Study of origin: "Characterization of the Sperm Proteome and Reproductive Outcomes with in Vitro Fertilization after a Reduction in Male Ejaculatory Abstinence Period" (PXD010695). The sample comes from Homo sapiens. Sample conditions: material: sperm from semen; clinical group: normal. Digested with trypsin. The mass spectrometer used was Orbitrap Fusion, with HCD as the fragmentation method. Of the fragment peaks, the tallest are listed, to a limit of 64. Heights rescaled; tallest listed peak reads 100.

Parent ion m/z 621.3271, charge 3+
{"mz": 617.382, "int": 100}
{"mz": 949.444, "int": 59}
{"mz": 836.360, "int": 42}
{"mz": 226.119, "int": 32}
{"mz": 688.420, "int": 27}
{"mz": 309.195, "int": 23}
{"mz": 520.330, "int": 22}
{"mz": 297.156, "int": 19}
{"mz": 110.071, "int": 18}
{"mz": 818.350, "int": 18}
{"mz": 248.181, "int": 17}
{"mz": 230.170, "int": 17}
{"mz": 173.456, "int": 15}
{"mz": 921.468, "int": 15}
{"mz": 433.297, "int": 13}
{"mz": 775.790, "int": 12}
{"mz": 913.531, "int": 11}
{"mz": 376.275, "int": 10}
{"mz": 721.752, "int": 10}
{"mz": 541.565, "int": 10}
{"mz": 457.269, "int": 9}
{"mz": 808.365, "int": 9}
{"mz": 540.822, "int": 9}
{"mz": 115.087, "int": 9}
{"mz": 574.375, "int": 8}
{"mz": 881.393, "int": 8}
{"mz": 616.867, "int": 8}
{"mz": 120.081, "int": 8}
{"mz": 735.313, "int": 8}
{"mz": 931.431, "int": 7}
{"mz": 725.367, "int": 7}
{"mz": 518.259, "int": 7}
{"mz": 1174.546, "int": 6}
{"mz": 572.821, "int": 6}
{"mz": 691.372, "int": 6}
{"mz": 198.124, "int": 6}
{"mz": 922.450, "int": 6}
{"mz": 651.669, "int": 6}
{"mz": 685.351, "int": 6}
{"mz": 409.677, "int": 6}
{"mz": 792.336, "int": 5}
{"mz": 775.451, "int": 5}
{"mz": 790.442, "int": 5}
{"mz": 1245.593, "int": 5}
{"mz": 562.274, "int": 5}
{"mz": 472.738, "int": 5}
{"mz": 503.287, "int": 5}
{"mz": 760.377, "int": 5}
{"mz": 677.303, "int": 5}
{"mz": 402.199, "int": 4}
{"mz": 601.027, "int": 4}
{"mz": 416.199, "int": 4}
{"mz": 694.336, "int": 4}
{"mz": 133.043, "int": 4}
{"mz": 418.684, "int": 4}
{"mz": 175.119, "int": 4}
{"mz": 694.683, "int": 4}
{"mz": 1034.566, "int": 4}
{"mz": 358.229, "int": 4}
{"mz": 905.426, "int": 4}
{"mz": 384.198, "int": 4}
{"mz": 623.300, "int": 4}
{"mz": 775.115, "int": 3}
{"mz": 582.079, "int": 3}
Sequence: (tmt)-QC(cam)C(cam)GTLPQAPSGK(tmt)
Assignment confidence: confident
Molecular formula: C72[13C]8H134N20[15N]2O24S2 | Explained intensity: 62% | Cleavages seen: 10 of 12 | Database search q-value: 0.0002 | From protein: Proton-coupled zinc antiporter SLC30A1 (SLC30A1, Q9Y6M5)
Identified fragments:
ion	m/z
Imm-C(cam)	133.043
int(PQ-CO)	198.124
int(PQ)	226.119
cleaved tag	230.170
int(PQA)	297.156
y4 2+	309.195
b1	358.229
y1	376.275
y2	433.297
y7 2+	457.269
b2	518.259
y3	520.330
y4	617.382
y5	688.420
b4	735.313
a5	808.365
b5-H2O	818.350
b5	836.360
y7	913.531
b6-H2O	931.431
b6	949.444
b8	1174.546
b9	1245.593